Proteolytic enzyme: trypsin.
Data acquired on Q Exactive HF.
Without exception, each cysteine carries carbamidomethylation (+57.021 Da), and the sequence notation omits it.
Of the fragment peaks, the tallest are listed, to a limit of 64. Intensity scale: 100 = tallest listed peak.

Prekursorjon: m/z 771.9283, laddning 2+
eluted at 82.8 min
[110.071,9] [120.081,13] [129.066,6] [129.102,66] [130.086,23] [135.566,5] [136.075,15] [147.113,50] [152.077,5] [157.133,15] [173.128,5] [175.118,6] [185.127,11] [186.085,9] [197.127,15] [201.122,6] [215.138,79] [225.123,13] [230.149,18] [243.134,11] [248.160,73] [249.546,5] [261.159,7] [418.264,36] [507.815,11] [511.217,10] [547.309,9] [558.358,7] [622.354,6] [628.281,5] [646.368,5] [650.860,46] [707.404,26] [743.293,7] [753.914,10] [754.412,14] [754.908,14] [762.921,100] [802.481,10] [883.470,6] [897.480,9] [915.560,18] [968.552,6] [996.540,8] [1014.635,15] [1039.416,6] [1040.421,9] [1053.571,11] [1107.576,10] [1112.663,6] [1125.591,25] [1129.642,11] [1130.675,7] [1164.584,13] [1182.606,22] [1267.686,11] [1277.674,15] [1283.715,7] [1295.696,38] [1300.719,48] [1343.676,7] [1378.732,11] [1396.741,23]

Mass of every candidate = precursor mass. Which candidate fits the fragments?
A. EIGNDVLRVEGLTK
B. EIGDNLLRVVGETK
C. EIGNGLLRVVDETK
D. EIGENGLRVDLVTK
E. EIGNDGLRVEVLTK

Answer: A

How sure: 99%
Peak assignments: 129.102 -> y1-18, 130.086 -> y1-17, 147.113 -> y1, 215.138 -> a2, 225.123 -> b2-18, 230.149 -> y2-18, 243.134 -> b2, 248.160 -> y2, 418.264 -> y4, 507.815 -> y9^2+, 511.217 -> b5-18, 547.309 -> y5, 622.354 -> y11^2+, 646.368 -> y6, 650.860 -> y12^2+, 707.404 -> y13^2+, 762.921 -> p-18^2+, 802.481 -> y7, 897.480 -> b8, 915.560 -> y8, 968.552 -> a9, 996.540 -> b9, 1014.635 -> y9, 1107.576 -> b10-18, 1125.591 -> b10, 1129.642 -> y10, 1164.584 -> b11-18, 1182.606 -> b11, 1277.674 -> b12-18, 1295.696 -> b12, 1300.719 -> y12, 1378.732 -> b13-18, 1396.741 -> b13